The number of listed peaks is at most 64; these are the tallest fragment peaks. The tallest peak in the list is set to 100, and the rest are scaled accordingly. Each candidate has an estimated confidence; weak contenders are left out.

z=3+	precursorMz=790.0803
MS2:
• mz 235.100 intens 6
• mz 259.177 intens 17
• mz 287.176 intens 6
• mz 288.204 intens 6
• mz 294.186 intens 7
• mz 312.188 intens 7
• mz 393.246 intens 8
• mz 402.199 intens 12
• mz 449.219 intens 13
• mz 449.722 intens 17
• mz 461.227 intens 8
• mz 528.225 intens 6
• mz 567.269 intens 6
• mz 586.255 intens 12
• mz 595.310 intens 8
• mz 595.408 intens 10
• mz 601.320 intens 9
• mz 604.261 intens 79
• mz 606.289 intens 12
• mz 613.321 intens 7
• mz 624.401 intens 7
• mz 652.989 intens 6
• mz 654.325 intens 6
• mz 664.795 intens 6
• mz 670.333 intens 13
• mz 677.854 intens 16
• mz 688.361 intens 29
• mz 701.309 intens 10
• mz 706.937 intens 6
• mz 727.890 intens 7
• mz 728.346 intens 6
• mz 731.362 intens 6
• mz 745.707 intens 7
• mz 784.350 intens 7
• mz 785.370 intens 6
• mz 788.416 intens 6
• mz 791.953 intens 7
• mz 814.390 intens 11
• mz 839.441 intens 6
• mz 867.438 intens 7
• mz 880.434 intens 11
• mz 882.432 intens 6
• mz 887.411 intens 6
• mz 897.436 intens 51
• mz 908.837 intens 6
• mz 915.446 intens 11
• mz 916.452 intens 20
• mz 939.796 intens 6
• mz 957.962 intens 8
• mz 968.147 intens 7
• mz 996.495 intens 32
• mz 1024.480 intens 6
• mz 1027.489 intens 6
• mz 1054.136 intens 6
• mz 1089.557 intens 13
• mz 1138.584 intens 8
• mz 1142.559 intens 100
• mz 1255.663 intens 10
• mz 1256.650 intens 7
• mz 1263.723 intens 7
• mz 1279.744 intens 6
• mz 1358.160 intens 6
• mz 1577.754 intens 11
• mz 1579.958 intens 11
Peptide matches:
- [Delta:H(2)C(2)]-LFDSDPITVVLPEEVSKDNPK (confidence 90%)
Modifications: an acetaldehyde adduct on the N-terminus; Mass error: -0.8 ppm; Share of listed intensity explained: 57%; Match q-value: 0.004; Protein's organism: Mus musculus
Assignments: 601.320: y5, 688.361: y6, 916.452: y8, 1142.559: y10, 1255.663: y11, 677.854: y12 2+, 287.176: b2, 402.199: b3, 604.261: b5, 701.309: b6, 814.390: b7, 915.446: b8, 1027.489: y9-H2O, 586.255: b5-H2O, 897.436: b8-H2O, 996.495: b9-H2O, 259.177: a2, 312.188: internal-PIT, 670.333: internal-PEEVSK

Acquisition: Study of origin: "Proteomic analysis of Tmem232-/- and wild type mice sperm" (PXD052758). Sample source (organism): Mus musculus. Conditions of this sample: material: sperm from caudal epididymis; time: 8 weeks old; multiplexed genotypes: Tmem232 knockout and wild type. Protease: trypsin. The mass spectrometer used for acquisition was timsTOF Pro. Charge deconvolution was applied to those fragments whose charge was readable.